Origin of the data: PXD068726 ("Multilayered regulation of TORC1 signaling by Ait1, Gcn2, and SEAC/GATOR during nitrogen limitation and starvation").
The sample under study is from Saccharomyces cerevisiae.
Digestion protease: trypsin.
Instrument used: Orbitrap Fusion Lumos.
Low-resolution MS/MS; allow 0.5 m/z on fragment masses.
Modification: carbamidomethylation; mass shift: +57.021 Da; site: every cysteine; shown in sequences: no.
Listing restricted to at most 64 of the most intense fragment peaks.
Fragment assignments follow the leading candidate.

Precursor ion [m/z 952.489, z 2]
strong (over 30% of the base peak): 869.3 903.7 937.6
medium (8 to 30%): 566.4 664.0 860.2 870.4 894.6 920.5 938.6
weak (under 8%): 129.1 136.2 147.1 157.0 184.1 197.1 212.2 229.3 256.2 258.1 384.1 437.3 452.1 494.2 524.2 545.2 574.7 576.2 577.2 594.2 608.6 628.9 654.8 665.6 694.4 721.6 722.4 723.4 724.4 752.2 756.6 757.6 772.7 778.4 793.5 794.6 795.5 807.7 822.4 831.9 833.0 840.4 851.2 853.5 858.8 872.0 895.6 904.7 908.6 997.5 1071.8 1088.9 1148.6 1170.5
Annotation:
147.1 y1
256.2 b2
258.1 y2-H2O
384.1 b3
545.2 y5-H3PO4
566.4 a5
723.4 b6
822.4 b7
869.3 y8-H3PO4
903.7 precursor-H3PO4++
920.5 b8-NH3
937.6 b8
938.6 b8 M+1
1148.6 b10
Top candidate: RVKPIEVDPNLS[Phospho]EAEK [firm]
PTMs: phosphorylation on S12
Chemical formula: C79H135N22O30P
Calculated monoisotopic mass: 1902.9452 Da
Matched intensity: 51%
Cleavages seen: 7 of 15
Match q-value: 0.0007
Organism: Saccharomyces cerevisiae
Observed mass: 1902.963 Da
Order not fixed by the main ion series: R1-V2, P4-E6, P9-N10, L11-E15